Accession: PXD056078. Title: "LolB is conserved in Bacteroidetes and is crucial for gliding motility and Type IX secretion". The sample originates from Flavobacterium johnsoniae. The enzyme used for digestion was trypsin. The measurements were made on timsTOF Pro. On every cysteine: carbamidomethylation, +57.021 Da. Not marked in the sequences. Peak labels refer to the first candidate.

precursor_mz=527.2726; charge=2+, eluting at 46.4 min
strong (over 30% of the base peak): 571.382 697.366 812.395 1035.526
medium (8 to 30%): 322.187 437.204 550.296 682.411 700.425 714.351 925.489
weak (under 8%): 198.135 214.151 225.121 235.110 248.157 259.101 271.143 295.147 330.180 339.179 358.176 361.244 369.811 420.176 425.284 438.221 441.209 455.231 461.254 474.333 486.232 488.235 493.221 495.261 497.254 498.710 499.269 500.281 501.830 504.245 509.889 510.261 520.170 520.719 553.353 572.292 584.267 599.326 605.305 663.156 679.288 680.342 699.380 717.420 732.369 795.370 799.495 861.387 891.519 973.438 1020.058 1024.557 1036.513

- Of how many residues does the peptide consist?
  It has 8 residues.

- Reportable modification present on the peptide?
  No.

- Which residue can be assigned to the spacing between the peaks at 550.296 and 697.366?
  Gap 147.070: phenylalanine (F), residue mass 147.068.

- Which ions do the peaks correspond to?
  322.187 [y2], 550.296 [y4], 697.366 [y5], 812.395 [y6], 925.489 [y7], 504.245 [b4], 680.342 [y5-NH3], 795.370 [y6-NH3], 225.121 [b2-NH3], 486.232 [b4-H2O], 599.326 [b5-H2O], 714.351 [b6-H2O], 214.151 [a2]

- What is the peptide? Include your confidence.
  QIDFLDFR
How sure: almost certain, 99%
Next best: none found

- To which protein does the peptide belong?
  DUF4349 domain-containing protein (SAMN05444388_106126, A0A1M5PZ64), residues 149 to 156.

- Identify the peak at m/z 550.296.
  It is y4 at m/z 550.296: the last 4 residues (LDFR), charge 1+.

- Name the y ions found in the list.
  y2, y4, y5, y6 and y7.